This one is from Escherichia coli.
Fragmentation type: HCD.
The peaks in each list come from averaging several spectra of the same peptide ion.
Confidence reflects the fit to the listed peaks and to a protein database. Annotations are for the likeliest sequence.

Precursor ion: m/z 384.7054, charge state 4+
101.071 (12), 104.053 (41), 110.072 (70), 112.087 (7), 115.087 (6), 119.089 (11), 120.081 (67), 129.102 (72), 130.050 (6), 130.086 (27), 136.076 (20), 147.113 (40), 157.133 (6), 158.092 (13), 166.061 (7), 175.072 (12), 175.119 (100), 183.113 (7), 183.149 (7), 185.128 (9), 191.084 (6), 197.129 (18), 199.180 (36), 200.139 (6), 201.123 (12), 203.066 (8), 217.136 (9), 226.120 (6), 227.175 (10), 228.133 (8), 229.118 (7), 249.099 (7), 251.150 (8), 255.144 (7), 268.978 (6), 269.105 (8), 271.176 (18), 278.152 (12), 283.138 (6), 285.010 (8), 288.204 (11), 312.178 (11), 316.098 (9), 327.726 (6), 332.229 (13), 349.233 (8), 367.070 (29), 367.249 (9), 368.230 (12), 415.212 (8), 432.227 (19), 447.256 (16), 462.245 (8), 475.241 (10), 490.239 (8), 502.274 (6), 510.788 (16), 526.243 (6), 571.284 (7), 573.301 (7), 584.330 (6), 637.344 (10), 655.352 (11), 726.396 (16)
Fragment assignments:
| m/z | ion |
|---|---|
| 147.113 | y1 +K |
| 332.229 | y3 +GK |
| 447.256 | y4 +N[Deamidated] |
| 655.352 | y6 +AH |
| 726.396 | y7 +A |
| 432.227 | y8²⁺ +H |
| 227.175 | b2 +II |
| 129.102 | y1-H2O |
| 130.086 | y1-NH3 |
| 199.180 | a2 |
| 104.053 | imm(M) |
| 110.072 | imm(H) |
Leading candidate: IIDSMIHAAHN[Deamidated]GKK
Estimated confidence: confident
Also possible: none in contention
Chemical formula: C66H110N20O20S
Share of listed intensity explained: 37%
Backbone bonds with an ion: 7 of 13
Residues the ladder does not order: D3-I6, A9-H10, G12-K13